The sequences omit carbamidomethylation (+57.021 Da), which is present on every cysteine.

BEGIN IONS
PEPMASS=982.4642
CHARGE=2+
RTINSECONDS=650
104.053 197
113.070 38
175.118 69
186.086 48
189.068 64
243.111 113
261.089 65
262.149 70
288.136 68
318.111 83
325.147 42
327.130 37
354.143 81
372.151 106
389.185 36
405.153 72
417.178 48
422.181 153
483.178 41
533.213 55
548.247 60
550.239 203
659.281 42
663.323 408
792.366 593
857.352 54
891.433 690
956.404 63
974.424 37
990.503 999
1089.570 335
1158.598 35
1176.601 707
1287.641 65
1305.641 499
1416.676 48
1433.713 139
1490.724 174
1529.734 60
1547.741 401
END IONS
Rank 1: VGM(+15.99)EGGQEAVVVELQCSR - 0.99
Modifications: oxidation on M3 | Molecular formula: C79H134N24O30S2 | Intensity explained: 58% | Backbone bonds with an ion: 9 of 17 | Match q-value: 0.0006 | Order not fixed by the main ion series: V1-A9
Marked peaks:
104.05: imm M
175.12: y(1)
186.09: internal GQ
262.15: y(2)
372.15: internal EGGQ
405.15: y(3)-NH3
422.18: y(3)
533.21: y(4)-NH3
550.24: y(4)
663.32: y(5)
792.37: y(6)
857.35: b(9)-H2O
891.43: y(7)
956.40: b(10)-H2O
974.42: b(10)
990.50: y(8)
1089.57: y(9)

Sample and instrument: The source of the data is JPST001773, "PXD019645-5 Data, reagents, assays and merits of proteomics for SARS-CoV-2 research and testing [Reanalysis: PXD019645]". Protease used: trypsin. Instrument = Orbitrap Fusion Lumos.